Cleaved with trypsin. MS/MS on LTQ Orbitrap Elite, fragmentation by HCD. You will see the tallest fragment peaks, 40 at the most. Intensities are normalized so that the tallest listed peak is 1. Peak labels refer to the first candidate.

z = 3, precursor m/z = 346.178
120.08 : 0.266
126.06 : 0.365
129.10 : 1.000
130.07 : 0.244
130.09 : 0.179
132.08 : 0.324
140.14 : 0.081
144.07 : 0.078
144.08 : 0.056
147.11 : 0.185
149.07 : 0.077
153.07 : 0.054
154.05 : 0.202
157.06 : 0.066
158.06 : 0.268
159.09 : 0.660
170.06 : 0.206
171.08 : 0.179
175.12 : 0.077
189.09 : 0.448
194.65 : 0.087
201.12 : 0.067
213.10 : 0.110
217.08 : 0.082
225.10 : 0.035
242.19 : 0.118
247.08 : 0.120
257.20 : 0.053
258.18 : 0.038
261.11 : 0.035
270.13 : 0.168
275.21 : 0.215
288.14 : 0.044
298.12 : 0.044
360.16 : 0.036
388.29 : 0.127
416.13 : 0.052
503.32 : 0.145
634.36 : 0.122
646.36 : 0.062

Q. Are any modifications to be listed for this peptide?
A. No.

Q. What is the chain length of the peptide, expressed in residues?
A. Length: 8 residues.

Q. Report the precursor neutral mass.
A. 1035.512 Da, the result of (m/z minus 1.00728) times 3.

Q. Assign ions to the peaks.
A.
- 147.11: y1+
- 275.21: y2+
- 388.29: y3+
- 194.65: y3++
- 503.32: y4+
- 634.36: y5+
- 217.08: b2+
- 129.10: y1-H2O+
- 130.09: y1-NH3+
- 257.20: y2-H2O+
- 258.18: y2-NH3+
- 189.09: a2+
- 360.16: int. MDL
- 159.09: imm. W

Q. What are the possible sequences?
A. SEWMDLKK, high, 99%

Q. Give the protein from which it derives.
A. La-related protein 7 (LARP7, Q4G0J3), residues 382 to 389.